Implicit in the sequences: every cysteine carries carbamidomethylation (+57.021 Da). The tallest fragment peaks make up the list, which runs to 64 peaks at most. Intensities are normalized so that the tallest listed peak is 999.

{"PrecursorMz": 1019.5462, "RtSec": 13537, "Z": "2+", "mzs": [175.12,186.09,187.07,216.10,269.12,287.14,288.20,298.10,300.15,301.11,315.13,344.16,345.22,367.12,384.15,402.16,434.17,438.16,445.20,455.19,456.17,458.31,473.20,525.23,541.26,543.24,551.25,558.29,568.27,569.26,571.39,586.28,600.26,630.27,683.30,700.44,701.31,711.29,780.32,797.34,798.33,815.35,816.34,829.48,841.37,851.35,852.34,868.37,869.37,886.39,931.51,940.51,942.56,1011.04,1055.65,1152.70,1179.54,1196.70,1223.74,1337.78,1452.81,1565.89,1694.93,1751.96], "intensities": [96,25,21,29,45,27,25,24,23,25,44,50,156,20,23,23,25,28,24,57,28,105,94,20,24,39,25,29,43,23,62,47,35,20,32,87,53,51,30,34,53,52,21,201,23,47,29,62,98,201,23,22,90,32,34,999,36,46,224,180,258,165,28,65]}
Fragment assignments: 175.12 -> y1; 186.09 -> int QG; 187.07 -> int GE; 216.10 -> int SQ; 269.12 -> b3-18; 287.14 -> b3; 288.20 -> y2; 300.15 -> int GEL; 301.11 -> int DNA; 315.13 -> int QGE; 344.16 -> b4; 345.22 -> y3; 402.16 -> int SQGE; 445.20 -> a5; 455.19 -> b5-18; 456.17 -> b5-17; 458.31 -> y4; 473.20 -> b5; 558.29 -> a6; 568.27 -> b6-18; 569.26 -> b6-17; 571.39 -> y5; 586.28 -> b6; 683.30 -> b7-18; 700.44 -> y6; 701.31 -> b7; 797.34 -> b8-18; 798.33 -> b8-17; 815.35 -> b8; 829.48 -> y7; 868.37 -> b9-18; 869.37 -> b9-17; 886.39 -> b9; 931.51 -> y17-18(2+); 940.51 -> y17(2+); 942.56 -> y8; 1055.65 -> y9; 1152.70 -> y10; 1223.74 -> y11; 1337.78 -> y12; 1452.81 -> y13; 1565.89 -> y14; 1694.93 -> y15; 1751.96 -> y16
Rank 1: ASQGELDNAPLIEEILGLR
Match probability: 0.99
Modifications: none | Matched intensity: 87% | Residues whose order the peaks leave open: A1-S2

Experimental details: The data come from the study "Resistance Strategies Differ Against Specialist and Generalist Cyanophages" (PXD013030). Sample details: organism: Synechococcus; treatment: cyanophage infection. Proteins were cut into peptides with trypsin. For these measurements the instrument was Q Exactive and fragmentation was done by HCD.